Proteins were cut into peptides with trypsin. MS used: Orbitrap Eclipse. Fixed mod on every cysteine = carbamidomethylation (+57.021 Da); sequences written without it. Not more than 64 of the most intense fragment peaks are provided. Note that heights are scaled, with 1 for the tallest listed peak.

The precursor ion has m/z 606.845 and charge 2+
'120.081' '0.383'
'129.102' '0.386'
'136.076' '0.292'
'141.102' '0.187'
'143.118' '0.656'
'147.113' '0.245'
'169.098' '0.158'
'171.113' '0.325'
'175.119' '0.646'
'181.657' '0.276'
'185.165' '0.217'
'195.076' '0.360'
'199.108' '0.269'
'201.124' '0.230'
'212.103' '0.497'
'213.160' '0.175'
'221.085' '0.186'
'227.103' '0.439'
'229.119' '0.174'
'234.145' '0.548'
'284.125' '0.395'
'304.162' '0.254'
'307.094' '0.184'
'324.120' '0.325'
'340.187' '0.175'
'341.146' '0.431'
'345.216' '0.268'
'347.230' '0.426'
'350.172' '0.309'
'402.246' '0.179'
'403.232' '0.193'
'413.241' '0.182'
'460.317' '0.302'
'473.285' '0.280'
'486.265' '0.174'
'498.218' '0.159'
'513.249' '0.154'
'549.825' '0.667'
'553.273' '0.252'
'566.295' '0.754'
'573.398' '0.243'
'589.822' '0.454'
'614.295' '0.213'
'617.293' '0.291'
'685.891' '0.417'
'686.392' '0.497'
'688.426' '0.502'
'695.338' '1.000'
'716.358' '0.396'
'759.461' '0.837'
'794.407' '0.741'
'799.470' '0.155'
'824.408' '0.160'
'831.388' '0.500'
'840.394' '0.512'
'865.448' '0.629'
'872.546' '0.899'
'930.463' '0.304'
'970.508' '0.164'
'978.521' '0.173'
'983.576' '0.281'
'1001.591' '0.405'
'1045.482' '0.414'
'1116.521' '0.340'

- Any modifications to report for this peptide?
  No modification to report.

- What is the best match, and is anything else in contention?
  NPELADLLLSK, very strong

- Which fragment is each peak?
  129.102 [y(1)-18]; 147.113 [y(1)]; 195.076 [b(2)-17]; 212.103 [b(2)]; 234.145 [y(2)]; 324.120 [b(3)-17]; 340.187 [internal PEL]; 341.146 [b(3)]; 347.230 [y(3)]; 413.241 [internal LADL]; 460.317 [y(4)]; 549.825 [y(10)^2]; 573.398 [y(5)]; 688.426 [y(6)]; 759.461 [y(7)]; 872.546 [y(8)]; 983.576 [y(9)-18]; 1001.591 [y(9)]

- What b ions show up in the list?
  b2 and b3.

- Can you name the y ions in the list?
  y1, y2, y3, y4, y5, y6, y7, y8, y9 and y10.

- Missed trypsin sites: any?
  No site was missed.

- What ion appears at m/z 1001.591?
  That peak, m/z 1001.591, is y(9): the last 9 residues (ELADLLLSK), charge 1+.